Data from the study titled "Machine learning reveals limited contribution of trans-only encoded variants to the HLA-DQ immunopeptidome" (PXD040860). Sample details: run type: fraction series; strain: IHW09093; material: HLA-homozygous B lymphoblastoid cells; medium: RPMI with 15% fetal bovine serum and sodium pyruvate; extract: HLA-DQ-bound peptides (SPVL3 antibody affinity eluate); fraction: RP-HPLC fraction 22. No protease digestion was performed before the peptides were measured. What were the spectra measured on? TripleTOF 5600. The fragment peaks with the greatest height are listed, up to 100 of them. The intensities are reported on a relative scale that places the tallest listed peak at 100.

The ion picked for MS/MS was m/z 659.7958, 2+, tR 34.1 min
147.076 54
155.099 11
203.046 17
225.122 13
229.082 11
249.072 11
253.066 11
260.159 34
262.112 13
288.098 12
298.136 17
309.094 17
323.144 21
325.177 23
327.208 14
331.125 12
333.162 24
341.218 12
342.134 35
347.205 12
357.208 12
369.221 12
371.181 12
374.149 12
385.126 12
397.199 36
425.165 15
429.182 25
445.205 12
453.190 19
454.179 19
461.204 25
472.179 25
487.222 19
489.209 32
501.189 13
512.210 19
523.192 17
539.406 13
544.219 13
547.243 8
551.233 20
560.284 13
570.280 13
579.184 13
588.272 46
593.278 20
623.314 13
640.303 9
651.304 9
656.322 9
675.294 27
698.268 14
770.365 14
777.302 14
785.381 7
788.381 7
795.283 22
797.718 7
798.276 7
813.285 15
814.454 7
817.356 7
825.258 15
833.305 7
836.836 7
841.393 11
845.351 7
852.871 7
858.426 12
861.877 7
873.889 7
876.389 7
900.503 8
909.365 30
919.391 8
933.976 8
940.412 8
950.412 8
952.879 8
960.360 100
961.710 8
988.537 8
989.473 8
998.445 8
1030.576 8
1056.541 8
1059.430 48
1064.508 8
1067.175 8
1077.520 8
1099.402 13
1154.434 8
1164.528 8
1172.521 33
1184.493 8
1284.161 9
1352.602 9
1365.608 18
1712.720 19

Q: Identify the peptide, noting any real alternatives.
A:
* [Gln->pyro-Glu]-QGTDSPEDFVIQ | confident

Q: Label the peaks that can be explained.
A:
| m/z | ion |
|---|---|
| 147.08 | y1+ |
| 260.16 | y2+ |
| 341.22 | y3-H2O+ |
| 342.13 | PED internal |
| 385.13 | b4+ |
| 472.18 | b5+ |
| 588.27 | PEDFV internal |
| 651.30 | precursor-NH3++ |
| 698.27 | b7+ |
| 795.28 | b8-H2O+ |
| 813.29 | b8+ |
| 960.36 | b9+ |
| 1059.43 | b10+ |
| 1172.52 | b11+ |

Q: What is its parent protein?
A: HLA class II histocompatibility antigen, DO beta chain (HLA-DOB, P13765), residues 25 to 36.

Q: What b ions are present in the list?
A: b4, b5, b7, b8, b9, b10 and b11.

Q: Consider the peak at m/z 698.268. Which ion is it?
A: For m/z 698.268, the assignment is b7+: the first 7 residues (QGTDSPE), charge 1+.

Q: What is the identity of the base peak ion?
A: The annotation at m/z 960.360 is b9+, which stands for the first 9 residues (QGTDSPEDF), charge 1+.